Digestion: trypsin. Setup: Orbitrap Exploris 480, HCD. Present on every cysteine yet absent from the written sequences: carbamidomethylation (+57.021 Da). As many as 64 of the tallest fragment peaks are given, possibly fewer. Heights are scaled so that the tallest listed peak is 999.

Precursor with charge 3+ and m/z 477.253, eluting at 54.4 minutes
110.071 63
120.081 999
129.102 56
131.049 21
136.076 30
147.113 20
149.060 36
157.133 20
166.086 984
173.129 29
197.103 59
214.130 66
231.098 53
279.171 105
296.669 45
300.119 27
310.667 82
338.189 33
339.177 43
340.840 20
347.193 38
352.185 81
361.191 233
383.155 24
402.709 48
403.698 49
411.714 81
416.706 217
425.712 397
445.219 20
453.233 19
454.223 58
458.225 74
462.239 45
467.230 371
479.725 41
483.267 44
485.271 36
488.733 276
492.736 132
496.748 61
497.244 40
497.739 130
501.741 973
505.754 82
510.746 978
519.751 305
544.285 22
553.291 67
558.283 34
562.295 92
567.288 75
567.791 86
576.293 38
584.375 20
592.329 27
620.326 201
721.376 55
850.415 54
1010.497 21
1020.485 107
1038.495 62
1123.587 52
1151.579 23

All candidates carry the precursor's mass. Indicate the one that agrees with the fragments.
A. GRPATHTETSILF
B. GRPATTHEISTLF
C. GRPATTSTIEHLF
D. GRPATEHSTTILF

Option A, GRPATHTETSILF.

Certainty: high, 99%
Annotation: 120.08 [Imm-F] | 166.09 [y1] | 510.75 [b10-H2O 2+] | 425.71 [b8 2+] | 467.23 [b9-H2O 2+] | 519.75 [b10 2+] | 361.19 [b7 2+] | 416.71 [b8-H2O 2+] | 620.33 [b6] | 1020.49 [b10-H2O] | 279.17 [y2] | 567.79 [b11-H2O 2+ iso1] | 310.67 [b6 2+] | 352.19 [b7-H2O 2+] | 567.29 [b11-H2O 2+] | 214.13 [b2] | 110.07 [Imm-H] | 1038.50 [b10] | 197.10 [b2-NH3] | 721.38 [b7] | 850.42 [b8] | 231.10 [int(TE)] | 1123.59 [a11] | 483.27 [b5] | 576.29 [b11 2+] | 592.33 [a6] | 1151.58 [b11] | 1010.50 [a10]